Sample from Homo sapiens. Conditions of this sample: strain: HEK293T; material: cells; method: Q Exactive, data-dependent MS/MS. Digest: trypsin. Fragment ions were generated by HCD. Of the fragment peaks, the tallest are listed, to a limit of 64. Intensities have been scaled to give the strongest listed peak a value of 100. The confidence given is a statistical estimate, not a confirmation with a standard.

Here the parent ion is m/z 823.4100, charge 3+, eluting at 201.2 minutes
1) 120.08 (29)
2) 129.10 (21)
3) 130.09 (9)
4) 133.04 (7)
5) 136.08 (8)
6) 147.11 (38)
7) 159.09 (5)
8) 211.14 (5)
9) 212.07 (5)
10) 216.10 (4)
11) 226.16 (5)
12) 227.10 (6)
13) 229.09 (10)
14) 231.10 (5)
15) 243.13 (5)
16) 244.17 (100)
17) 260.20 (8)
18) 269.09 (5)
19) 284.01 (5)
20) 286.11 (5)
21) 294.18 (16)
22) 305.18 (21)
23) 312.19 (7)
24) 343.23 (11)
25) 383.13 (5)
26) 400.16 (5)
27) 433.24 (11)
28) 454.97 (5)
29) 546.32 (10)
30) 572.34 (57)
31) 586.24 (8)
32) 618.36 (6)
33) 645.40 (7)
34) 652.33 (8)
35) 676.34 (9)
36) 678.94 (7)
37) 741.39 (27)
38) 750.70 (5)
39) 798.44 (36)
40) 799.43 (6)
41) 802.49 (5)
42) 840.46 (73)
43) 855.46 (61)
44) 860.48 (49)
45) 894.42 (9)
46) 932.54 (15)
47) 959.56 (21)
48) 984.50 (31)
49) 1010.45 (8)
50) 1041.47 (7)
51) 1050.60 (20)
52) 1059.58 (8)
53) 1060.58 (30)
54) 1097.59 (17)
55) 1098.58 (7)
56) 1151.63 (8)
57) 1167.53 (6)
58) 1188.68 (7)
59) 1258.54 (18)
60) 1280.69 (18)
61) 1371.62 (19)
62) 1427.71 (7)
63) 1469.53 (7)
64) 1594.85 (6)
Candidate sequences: {"YRDAAVM[Oxidation]AFGC[Carbamidomethyl]ILEGPEPSQLK": "highly likely, 90%"}
Elemental formula: C108H170N28O34S2
Calculated mass: 2467.1876 Da
Precursor error: +8.3 ppm
Bond coverage: 11 of 21
Protein match: Importin subunit beta-1 (KPNB1, Q14974)
Measured neutral mass: 2467.208 Da
Stretches of unproven order: Y1-V6, M7-A8, G10-C11, P16-E17, P18-Q20
Peak annotations: 120.08 = immonium F; 129.10 = y1-H2O; 130.09 = y1-NH3; 133.04 = immonium C(cam); 136.08 = immonium Y; 147.11 = y1; 260.20 = y2; 572.34 = y5; 652.33 = internal PEPSQL; 676.34 = b6; 798.44 = y7; 855.46 = y8; 894.42 = b8; 984.50 = y9; 1097.59 = y10; 1258.54 = b11; 1371.62 = b12; 1427.71 = y13